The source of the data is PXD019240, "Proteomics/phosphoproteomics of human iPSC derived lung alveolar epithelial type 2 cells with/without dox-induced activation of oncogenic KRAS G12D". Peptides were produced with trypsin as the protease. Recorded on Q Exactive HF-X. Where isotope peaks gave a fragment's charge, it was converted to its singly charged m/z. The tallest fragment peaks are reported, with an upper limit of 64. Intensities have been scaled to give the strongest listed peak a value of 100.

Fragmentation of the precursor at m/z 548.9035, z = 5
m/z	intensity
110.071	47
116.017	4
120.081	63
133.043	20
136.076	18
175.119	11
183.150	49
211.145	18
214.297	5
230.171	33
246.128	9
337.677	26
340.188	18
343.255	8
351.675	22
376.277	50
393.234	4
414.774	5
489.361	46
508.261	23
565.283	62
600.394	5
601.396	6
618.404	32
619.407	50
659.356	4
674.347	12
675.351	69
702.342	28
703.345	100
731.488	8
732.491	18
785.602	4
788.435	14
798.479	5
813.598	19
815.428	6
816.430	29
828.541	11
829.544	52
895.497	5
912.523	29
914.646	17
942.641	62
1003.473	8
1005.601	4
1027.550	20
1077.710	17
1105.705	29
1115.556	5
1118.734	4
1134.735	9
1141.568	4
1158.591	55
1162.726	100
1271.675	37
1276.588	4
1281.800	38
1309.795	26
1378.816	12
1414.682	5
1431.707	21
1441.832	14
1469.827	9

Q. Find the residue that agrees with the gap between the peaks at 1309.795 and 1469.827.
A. Peak-to-peak difference 160.032; matches cysteine (C) with carbamidomethylation, residue mass 160.031.

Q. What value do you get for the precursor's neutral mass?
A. Multiplying (m/z − 1.00728) by 5 gives a neutral mass of 2739.481 Da.

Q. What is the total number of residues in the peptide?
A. 16 residues in total.

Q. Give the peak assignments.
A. 110.07: imm. H, 120.08: imm. F, 133.04: imm. C(cam), 136.08: imm. Y, 175.12: y1, 230.17: intact tag, 343.26: b1, 600.39: internal LK(+229.16)E, 785.60: a3, 798.48: y4, 813.60: b3, 895.50: y5-NH3, 912.52: y5, 914.65: a4, 942.64: b4, 1027.55: y6, 1077.71: a5, 1105.71: b5, 1134.74: a6, 1141.57: y7-NH3, 1158.59: y7, 1162.73: b6, 1271.68: y8, 1281.80: a7, 1309.80: b7, 1414.68: y9-NH3, 1431.71: y9, 1441.83: a8, 1469.83: b8

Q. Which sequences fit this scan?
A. (+229.16)-LLK(+229.16)EYGFC(+57.02)IMDNHK(+229.16)ER (prob. 99%)

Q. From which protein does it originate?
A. DNA topoisomerase 1 (TOP1, P11387), residues 334 to 349.